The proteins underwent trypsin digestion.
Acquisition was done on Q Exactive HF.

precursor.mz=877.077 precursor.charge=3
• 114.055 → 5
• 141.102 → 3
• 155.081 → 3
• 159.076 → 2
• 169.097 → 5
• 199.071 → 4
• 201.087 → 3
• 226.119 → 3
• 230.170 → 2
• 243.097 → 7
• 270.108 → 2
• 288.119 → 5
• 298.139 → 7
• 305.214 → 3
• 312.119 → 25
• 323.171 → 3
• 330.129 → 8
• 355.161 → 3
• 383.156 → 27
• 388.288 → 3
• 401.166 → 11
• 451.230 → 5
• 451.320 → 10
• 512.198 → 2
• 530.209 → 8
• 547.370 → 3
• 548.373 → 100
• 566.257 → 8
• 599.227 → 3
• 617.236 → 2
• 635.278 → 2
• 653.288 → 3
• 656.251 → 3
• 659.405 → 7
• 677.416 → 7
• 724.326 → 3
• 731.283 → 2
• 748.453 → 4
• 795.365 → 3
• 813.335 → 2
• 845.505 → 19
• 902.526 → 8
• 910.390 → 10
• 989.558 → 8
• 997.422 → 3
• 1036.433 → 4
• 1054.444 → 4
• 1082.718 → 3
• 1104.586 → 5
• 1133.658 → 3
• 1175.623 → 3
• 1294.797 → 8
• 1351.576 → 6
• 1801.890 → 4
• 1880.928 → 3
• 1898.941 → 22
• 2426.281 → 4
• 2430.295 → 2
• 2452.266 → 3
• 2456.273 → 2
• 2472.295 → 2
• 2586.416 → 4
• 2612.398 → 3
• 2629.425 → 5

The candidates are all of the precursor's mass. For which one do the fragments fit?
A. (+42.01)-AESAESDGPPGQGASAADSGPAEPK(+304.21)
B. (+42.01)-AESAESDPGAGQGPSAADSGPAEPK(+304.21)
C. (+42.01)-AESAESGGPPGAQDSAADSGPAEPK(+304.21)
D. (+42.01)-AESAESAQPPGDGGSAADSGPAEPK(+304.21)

C, i.e. (+42.01)-AESAESGGPPGAQDSAADSGPAEPK(+304.21). Matching b and y ions: 15 for A, 15 for B, 18 for C and 15 for D.

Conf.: high, 99%
Peak labels: {"y2": 548.373, "b4-H2O": 383.156, "b3-H2O": 312.119, "y17": 1898.941, "y5": 845.505, "b4": 401.166, "y1": 451.320, "b3": 330.129, "b5": 530.209, "y6": 902.526, "int. PPGAQD": 566.257, "y7": 989.558, "y3-H2O": 659.405, "y3": 677.416, "int. PAE": 298.139, "b2": 243.097, "b1": 114.055, "int. PA": 169.097, "int. ESA": 288.119, "y8": 1104.586, "int. PPGAQ": 451.230, "y4": 748.453, "y16": 1801.890, "y17-H2O": 1880.928, "y9": 1175.623, "int. GPAE": 355.161, "int. PPGA": 323.171, "int. GP": 155.081, "int. PA-CO": 141.102, "int. AE": 201.087, "b7-H2O": 656.251, "int. PGA": 226.119, "whole tag": 305.214, "b6-H2O": 599.227, "b5-H2O": 512.198, "int. ESA-H2O": 270.108, "b8": 731.283, "b6": 617.236, "int. SA": 159.076}